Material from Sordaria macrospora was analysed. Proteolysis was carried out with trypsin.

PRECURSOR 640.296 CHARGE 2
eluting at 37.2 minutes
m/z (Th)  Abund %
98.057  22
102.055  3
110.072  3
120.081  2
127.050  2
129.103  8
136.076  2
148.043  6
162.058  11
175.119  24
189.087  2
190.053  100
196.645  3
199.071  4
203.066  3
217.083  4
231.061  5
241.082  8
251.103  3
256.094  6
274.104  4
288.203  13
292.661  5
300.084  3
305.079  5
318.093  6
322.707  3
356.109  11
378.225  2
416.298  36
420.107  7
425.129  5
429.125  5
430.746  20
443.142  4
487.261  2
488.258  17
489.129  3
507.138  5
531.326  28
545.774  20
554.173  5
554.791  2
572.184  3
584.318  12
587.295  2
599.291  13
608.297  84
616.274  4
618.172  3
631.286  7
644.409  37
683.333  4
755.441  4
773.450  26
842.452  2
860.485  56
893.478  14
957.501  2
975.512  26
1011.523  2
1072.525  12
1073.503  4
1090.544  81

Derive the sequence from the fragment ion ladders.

Neutral mass 1278.577 Da (precursor m/z 640.296, 2+).

y ions, from the C-terminus, starting at water plus a proton (19.018):
y1 175.119: +156.101 = R
y2 288.203: +113.084 = L/I
y3 416.298: +128.095 = K
y4 531.326: +115.028 = D
y5 644.409: +113.083 = L/I
y6 773.450: +129.041 = E
y7 860.485: +87.035 = S
y8 975.512: +115.027 = D
y9 1090.544: +115.032 = D
End of the y ladder to MH+: 189.04 = M(+15.99) with the terminal +42.01

b series, reading in from the N-terminus, initial value a proton (1.007):
b1 190.053: +189.046 = M(+15.99) with the terminal +42.01
b2 305.079: +115.026 = D
b3 420.107: +115.028 = D
b4 507.138: +87.031 = S

The peptide in the match is [Acetyl]-M[Oxidation]DDSELDKIR, at 1278.576 Da by calculation. The mass differences alone cannot distinguish L from I.

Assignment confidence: very strong, 99%
Labelled peaks:
175.119 y1
288.203 y2
416.298 y3
531.326 y4
644.409 y5
322.707 y5^2
773.450 y6
860.485 y7
430.746 y7^2
975.512 y8
488.258 y8^2
1090.544 y9
545.774 y9^2
190.053 b1
305.079 b2
420.107 b3
507.138 b4
755.441 y6-H2O
378.225 y6-H2O^2
957.501 y8-H2O
1072.525 y9-H2O
1073.503 y9-NH3
241.082 b2-CH4SO
356.109 b3-CH4SO
443.142 b4-CH4SO
489.129 b4-H2O
572.184 b5-CH4SO
618.172 b5-H2O
162.058 a1
608.297 p-CH4SO^2
631.286 p-H2O^2
189.087 internal-SE-CO
199.071 internal-SE-H2O
203.066 internal-DS
217.083 internal-SE
231.061 internal-DD
300.084 internal-DDS-H2O
318.093 internal-DDS
102.055 imm E